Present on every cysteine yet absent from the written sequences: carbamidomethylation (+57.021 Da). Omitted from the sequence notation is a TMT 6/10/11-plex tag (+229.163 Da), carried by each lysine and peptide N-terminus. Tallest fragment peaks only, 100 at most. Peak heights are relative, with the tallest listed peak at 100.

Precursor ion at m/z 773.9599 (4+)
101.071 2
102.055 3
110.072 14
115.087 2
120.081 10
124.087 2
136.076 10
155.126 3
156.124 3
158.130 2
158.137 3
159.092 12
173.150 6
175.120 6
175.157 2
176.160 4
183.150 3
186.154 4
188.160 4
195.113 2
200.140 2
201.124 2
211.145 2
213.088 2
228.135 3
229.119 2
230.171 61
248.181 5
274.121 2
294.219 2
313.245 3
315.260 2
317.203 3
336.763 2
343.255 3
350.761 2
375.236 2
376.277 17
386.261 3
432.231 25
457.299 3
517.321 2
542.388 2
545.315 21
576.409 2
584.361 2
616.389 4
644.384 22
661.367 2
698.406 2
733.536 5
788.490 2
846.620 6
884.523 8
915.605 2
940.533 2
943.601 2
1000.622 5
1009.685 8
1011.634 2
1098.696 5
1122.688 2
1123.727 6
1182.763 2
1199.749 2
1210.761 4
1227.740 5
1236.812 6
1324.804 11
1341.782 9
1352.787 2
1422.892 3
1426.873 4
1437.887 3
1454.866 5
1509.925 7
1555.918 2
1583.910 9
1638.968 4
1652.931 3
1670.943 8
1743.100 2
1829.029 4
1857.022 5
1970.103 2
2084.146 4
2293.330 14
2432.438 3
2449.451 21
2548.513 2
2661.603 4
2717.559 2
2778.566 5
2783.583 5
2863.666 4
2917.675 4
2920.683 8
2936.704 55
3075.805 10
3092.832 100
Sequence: SDLVPKENLESWLNYLKK [99%]
Modified residues: only the fixed ones; Elemental formula: C132[13C]16H238N28[15N]4O38; Theoretical neutral mass: 3091.8093 Da; Matched intensity: 62%; Bonds covered: 16 of 17; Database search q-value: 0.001; Protein: Guanine nucleotide-binding protein-like 3 (GNL3, Q9BVP2); Order not fixed by the main ion series: P5-K6
Peak identities: Imm-E 102.055, Imm-Y 136.076, Imm-W 159.092, intact tag 230.171, b1 317.203, y1 376.277, b2 432.231, a3 517.321, b3 545.315, PKE internal 584.361, a4 616.389, b4 644.384, PKEN internal 698.406, y2 733.536, y3 846.620, PKENLE internal 940.533, y4 1009.685, b6 1098.696, y5 1123.727, a7 1199.749, b7 1227.740, y6 1236.812, b8 1341.782, y7 1422.892, a9 1426.873, b9 1454.866, y8 1509.925, a10 1555.918, b10 1583.910, y9 1638.968, b11-H2O 1652.931, b11 1670.943, a12 1829.029, b12 1857.022, b13 1970.103, b14 2084.146, y14-NH3 2432.438, y14 2449.451, y15 2548.513, y16 2661.603, b17 2717.559, precursor 3092.832

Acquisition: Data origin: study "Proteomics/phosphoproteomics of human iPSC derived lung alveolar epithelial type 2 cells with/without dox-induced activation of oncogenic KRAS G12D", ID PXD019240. This one is from Homo sapiens. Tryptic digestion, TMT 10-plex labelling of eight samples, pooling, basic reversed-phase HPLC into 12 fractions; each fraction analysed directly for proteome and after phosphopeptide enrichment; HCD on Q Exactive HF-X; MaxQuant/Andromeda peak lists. Digested with trypsin. The data come from Q Exactive HF-X. Charge deconvolution was applied to those fragments whose charge was readable.